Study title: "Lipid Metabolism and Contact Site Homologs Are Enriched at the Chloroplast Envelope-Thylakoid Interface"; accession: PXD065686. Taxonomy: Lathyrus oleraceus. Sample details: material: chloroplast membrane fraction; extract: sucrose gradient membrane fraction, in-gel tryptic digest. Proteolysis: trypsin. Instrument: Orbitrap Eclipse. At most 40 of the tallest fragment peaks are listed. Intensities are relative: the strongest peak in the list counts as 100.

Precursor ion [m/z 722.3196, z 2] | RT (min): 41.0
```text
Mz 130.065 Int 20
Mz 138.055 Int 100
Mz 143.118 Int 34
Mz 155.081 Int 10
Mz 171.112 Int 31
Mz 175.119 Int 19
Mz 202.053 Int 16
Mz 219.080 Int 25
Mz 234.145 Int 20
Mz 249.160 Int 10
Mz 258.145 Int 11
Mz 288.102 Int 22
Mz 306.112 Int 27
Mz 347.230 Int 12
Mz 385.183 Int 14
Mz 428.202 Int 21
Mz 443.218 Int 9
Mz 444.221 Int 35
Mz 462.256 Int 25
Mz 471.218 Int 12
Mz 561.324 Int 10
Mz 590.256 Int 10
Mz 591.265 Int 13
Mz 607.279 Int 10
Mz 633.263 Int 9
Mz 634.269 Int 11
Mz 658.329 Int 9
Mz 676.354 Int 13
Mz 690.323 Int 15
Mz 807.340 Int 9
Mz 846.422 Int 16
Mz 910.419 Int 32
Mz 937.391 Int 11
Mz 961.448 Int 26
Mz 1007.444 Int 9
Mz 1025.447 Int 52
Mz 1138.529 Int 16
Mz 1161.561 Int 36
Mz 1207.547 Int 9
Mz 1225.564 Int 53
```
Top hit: AM[Oxidation]SLDSM[Oxidation]DVDLSK (prob. 0.99)
PTMs: oxidation on M2 and oxidation on M7
Elemental formula: C57H98N14O25S2
Error: -1.6 ppm
Intensity explained: 52%
Bonds covered: 9 of 12
Protein match: CGL160/ATPI domain-containing protein (KIW84_073667, A0A9D4ZZC8)
Position in protein: 115-127
Order taken from the database: A1-M2, S6-M7, S12-K13
Matched peaks:
m/z 1225.564: y11
m/z 1025.447: y9
m/z 1161.561: y11-CH4SO
m/z 910.419: y8
m/z 306.112: b3
m/z 961.448: y9-CH4SO
m/z 219.080: b2
m/z 462.256: y4
m/z 288.102: b3-H2O
m/z 234.145: y2
m/z 1138.529: y10
m/z 846.422: y8-CH4SO
m/z 690.323: p-CH4SO^2+
m/z 676.354: y6
m/z 347.230: y3
m/z 155.081: b2-CH4SO
m/z 561.324: y5
m/z 1007.444: y9-H2O
m/z 1207.547: y11-H2O
m/z 443.218: DVDL internal